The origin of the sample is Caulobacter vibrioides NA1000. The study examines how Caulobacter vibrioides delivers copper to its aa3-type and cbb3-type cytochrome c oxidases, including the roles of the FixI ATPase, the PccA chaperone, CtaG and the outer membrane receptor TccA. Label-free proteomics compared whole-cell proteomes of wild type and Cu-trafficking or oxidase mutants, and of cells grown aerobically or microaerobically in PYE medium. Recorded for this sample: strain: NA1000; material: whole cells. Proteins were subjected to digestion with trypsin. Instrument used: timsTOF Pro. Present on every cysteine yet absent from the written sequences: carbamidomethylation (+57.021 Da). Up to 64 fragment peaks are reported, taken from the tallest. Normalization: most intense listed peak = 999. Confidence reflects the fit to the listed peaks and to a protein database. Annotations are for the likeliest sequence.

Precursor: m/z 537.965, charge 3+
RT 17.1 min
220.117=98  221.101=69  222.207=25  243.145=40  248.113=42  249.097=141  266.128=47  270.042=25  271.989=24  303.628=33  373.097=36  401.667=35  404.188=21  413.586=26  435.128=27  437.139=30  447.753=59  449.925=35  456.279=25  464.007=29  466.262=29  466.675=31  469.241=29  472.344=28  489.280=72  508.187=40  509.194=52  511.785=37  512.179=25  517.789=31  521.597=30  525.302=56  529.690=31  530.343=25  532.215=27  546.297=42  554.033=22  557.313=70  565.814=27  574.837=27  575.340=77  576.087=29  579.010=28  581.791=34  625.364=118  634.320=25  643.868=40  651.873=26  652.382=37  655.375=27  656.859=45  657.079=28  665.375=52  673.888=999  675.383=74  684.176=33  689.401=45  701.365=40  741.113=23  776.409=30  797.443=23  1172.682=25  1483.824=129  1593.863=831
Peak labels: internal GGK 243.15 | b2-H2O 248.11 | b2-NH3 249.10 | b2 266.13 | y9++ 525.30 | y5 546.30 | y10++ 574.84 | y11++ 625.36 | y12-NH3++ 665.38 | y12++ 673.89 | y13 1483.82
Top candidate: QHPTVRPHLEGGKR
Estimated confidence: 90%
Modifications: none
Formula: C69H114N26O19
Theoretical neutral mass: 1610.8754 Da
Protein match: Electron transfer flavoprotein-ubiquinone oxidoreductase (fzeA, A0A0H3C7Z9)
Position in protein: 287-300
Protein's organism: Caulobacter vibrioides
Neutral mass: 1610.873 Da
Order taken from the database: R6-L9, E10-R14